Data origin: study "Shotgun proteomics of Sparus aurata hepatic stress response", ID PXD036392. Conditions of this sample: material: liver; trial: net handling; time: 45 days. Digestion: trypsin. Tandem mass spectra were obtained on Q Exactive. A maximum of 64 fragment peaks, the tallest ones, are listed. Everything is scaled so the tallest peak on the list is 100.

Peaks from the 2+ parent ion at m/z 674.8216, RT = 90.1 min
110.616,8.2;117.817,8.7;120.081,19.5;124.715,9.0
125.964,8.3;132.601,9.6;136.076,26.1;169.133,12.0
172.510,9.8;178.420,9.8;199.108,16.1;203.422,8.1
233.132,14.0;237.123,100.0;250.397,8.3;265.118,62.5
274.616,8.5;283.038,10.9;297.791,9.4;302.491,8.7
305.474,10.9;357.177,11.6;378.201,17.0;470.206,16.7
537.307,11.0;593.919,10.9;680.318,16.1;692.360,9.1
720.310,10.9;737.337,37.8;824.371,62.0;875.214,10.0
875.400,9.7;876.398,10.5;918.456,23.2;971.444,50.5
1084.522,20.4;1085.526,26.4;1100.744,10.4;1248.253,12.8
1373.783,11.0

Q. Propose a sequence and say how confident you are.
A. TYLFSGPNYMR
Match confidence: 99%

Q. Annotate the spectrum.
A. 680.318 [y5], 737.337 [y6], 824.371 [y7], 971.444 [y8], 1084.522 [y9], 265.118 [b2], 378.201 [b3], 720.310 [y6-NH3], 237.123 [a2], 120.081 [Imm-F], 136.076 [Imm-Y], 1085.526 [y9 isotope]

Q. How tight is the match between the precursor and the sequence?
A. By calculation the m/z is 674.8214, which means an error of +0.4 ppm.

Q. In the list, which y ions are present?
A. y5, y6, y7, y8 and y9.

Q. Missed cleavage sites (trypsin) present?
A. No.